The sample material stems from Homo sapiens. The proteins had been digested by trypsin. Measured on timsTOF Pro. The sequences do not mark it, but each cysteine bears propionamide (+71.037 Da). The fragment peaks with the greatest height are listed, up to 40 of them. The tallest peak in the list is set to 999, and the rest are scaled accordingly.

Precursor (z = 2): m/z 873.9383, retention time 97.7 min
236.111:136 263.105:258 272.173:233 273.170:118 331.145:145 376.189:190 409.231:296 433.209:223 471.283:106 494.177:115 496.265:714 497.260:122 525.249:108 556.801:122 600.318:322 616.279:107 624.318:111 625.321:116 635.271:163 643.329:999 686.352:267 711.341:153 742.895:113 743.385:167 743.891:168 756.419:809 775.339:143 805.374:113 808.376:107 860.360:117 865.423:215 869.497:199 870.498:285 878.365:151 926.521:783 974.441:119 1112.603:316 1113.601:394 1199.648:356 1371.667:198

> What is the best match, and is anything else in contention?
DFLGDSWGILFSHPR
Match confidence: 99%

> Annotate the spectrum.
y2+ = 272.173 | y3+ = 409.231 | y4+ = 496.265 | y5+ = 643.329 | y6+ = 756.419 | y7+ = 869.497 | y8+ = 926.521 | y9+ = 1112.603 | y9++ = 556.801 | y10+ = 1199.648 | y10++ = 600.318 | y12+ = 1371.667 | y12++ = 686.352 | y13++ = 742.895 | b2+ = 263.105 | b3+ = 376.189 | b4+ = 433.209 | b6+ = 635.271 | b8+ = 878.365 | y5-H2O+ = 625.321 | b8-H2O+ = 860.360 | precursor-NH3++ = 865.423 | y9+ M+1 = 1113.601